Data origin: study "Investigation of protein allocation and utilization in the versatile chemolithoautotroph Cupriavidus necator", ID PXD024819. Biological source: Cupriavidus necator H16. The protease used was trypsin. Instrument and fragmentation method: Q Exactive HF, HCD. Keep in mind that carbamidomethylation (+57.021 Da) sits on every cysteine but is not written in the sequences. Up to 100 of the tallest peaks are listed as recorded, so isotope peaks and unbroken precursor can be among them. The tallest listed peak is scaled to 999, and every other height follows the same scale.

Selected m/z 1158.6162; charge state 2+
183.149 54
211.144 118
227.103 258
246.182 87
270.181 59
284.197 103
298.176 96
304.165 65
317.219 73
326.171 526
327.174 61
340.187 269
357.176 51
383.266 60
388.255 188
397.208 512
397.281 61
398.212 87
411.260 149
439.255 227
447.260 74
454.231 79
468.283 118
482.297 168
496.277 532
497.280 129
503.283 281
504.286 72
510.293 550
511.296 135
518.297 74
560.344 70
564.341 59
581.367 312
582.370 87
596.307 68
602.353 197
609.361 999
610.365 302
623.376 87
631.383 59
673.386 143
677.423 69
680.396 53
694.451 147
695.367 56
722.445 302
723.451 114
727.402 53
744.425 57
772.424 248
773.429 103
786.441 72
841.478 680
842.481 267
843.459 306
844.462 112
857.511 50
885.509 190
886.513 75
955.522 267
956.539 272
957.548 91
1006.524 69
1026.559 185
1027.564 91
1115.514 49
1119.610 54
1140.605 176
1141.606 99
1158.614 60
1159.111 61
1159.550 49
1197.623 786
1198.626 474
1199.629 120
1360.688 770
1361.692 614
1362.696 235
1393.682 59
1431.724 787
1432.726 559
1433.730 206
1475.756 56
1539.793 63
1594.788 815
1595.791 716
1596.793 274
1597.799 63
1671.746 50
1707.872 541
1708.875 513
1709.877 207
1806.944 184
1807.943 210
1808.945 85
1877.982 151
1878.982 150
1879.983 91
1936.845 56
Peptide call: LPEVAVLYAYGNANPAAVDAAVK (confidence 0.99)
Mods: none | Chemical formula: C106H166N26O32 | Error: +0.7 ppm | Explained intensity: 90% | Bond coverage: 20 of 22 | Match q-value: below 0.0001 | Source protein: Asparaginase (ansA, Q0KAG0) | Location: 259-281 | Taxon: Cupriavidus necator
Fragment matches:
- a2, 183.149
- b2, 211.144
- internal-PE, 227.103
- y2, 246.182
- internal-VAV, 270.181
- internal-AVL, 284.197
- y3, 317.219
- internal-PEV, 326.171
- internal-PEV iso1, 327.174
- b3, 340.187
- internal-AAVD, 357.176
- internal-VAVL, 383.266
- y4, 388.255
- internal-PEVA, 397.208
- internal-PEVA iso1, 398.212
- a4, 411.260
- b4, 439.255
- internal-AVLY, 447.260
- internal-PAAVD, 454.231
- a5, 482.297
- internal-PEVAV, 496.277
- internal-PEVAV iso1, 497.280
- y5, 503.283
- y5 iso1, 504.286
- b5, 510.293
- b5 iso1, 511.296
- a6, 581.367
- a6 iso1, 582.370
- y6, 602.353
- b6, 609.361
- b6 iso1, 610.365
- y7, 673.386
- a7, 694.451
- b7, 722.445
- b7 iso1, 723.451
- y8-17, 727.402
- y8, 744.425
- y9, 841.478
- y9 iso1, 842.481
- a8, 857.511
- b8, 885.509
- b8 iso1, 886.513
- y10, 955.522
- b9, 956.539
- b9 iso1, 957.548
- y11, 1026.559
- y11 iso1, 1027.564
- b10, 1119.610
- y12, 1140.605
- y12 iso1, 1141.606
- prec^2, 1158.614
- prec^2 iso1, 1159.111
- y13, 1197.623
- y13 iso1, 1198.626
- y13 iso2, 1199.629
- y14, 1360.688
- y14 iso1, 1361.692
- y14 iso2, 1362.696
- y15, 1431.724
- y15 iso1, 1432.726
- y15 iso2, 1433.730
- b14, 1475.756
- y16, 1594.788
- y16 iso1, 1595.791
- y16 iso2, 1596.793
- y16 iso3, 1597.799
- y17, 1707.872
- y17 iso1, 1708.875
- y17 iso2, 1709.877
- y18, 1806.944
- y18 iso1, 1807.943
- y18 iso2, 1808.945
- y19, 1877.982
- y19 iso1, 1878.982
- y19 iso2, 1879.983